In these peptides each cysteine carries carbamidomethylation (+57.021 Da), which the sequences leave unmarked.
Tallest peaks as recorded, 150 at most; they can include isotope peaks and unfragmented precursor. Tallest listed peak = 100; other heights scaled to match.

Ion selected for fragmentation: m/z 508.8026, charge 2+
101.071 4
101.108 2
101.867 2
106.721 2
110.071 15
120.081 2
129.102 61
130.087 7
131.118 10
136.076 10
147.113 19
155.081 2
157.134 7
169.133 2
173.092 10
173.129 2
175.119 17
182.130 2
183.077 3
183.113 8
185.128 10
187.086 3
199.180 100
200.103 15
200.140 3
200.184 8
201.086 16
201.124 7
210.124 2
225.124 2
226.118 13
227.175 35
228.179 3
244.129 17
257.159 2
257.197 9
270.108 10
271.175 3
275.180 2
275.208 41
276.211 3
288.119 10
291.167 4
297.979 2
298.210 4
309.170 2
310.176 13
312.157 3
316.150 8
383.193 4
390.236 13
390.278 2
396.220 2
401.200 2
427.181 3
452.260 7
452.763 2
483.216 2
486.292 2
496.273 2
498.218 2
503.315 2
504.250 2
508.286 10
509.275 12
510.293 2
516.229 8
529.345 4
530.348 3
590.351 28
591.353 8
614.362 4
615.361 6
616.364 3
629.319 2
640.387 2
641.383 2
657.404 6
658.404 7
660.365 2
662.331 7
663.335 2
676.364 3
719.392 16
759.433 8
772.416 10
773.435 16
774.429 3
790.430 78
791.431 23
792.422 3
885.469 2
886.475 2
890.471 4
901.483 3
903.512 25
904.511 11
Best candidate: ILAESLDKK
Reliability: very strong, 99%
Modifications: none
Monoisotopic mass: 1015.5914 Da
Mass error: -0.7 ppm
Matched intensity: 69%
Species: Neurospora crassa
Order not fixed by the main ion series: none
Assignments:
* 199.180 = a2+
* 790.430 = y7+
* 129.102 = y1-H2O+
* 275.208 = y2+
* 227.175 = b2+
* 590.351 = y5+
* 903.512 = y8+
* 791.431 = y7+ 13C
* 147.113 = y1+
* 244.129 = internal DK
* 201.086 = internal AE
* 719.392 = y6+
* 390.236 = y3+
* 904.511 = y8+ 13C
* 185.128 = internal LA
* 288.119 = internal AES
* 772.416 = y7-H2O+
* 173.092 = internal AE-CO
* 270.108 = internal AES-H2O
* 257.197 = y2-H2O+
* 316.150 = internal SLD
* 200.184 = a2+ 13C
* 183.113 = internal SL-H2O
* 591.353 = y5+ 13C
* 157.134 = internal LA-CO
* 452.260 = y8++
* 201.124 = internal SL
* 130.087 = y1-NH3+
* 298.210 = b3+
* 228.179 = b2+ 13C
* 276.211 = y2+ 13C
* 183.077 = internal AE-H2O
* 452.763 = y8++ 13C
* 503.315 = y4+
* 401.200 = internal LAES
* 173.129 = internal SL-CO
* 101.108 = imm(K)
* 496.273 = b5-H2O+
* 486.292 = y4-NH3+

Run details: The sample derives from Neurospora crassa. Conditions of this sample: strain: FGSC 2489; genotype: wild type; medium: Vogel's salts, pre-grown on 2% sucrose; treatment: glucomannodextrins; dose: 2 mM; time: 2 minute. Proteins were cut into peptides with trypsin. Spectra from Q Exactive.